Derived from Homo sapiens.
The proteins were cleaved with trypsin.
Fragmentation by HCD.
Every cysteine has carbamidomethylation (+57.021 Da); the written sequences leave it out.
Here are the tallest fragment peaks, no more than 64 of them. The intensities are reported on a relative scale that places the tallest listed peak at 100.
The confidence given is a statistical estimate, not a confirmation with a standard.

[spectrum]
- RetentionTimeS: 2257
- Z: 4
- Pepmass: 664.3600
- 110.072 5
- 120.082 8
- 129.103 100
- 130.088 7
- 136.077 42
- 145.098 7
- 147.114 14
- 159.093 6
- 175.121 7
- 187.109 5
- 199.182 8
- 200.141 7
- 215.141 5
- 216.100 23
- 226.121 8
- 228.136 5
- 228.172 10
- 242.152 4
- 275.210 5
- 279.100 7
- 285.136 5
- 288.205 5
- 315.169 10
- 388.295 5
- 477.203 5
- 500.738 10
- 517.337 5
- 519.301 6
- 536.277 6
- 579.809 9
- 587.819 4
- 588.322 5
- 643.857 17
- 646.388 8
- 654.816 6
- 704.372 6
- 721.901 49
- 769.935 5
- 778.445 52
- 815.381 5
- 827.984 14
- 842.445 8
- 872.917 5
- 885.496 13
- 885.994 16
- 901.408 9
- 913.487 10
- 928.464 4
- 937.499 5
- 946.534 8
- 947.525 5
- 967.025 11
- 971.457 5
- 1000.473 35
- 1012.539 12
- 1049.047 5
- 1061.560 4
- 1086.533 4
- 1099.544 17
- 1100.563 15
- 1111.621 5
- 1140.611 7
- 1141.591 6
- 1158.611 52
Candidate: VKETTYYDVLGVKPN(deam)ATQEELKK, moderate or VKETTYYDVLGVKPNATQ(deam)EELKK, very low
The doubt is over which residue is modified.
Source protein: DnaJ homolog subfamily A member 1 (DNAJA1, P31689)
Peak annotations, taking the likeliest candidate: 129.103 y1-H2O | 778.445 y14²⁺ | 1158.611 y10 | 721.901 y13²⁺ | 136.077 imm. Y | 1000.473 b8 | 1099.544 b9 | 643.857 y11²⁺ | 885.994 y16²⁺+i | 147.114 y1 | 827.984 y15²⁺ | 885.496 y16²⁺ | 967.025 y17²⁺ | 228.172 b2 | 500.738 b8²⁺ | 579.809 y10²⁺ | 946.534 y8 | 646.388 y5 | 130.088 y1-NH3 | 1140.611 y10-H2O | 279.100 internal YD | 704.372 b6-H2O | 1141.591 y10-NH3 | 519.301 y14³⁺ | 275.210 y2 | 388.295 y3 | 517.337 y4 | 769.935 y14-NH3²⁺ | 1061.560 y9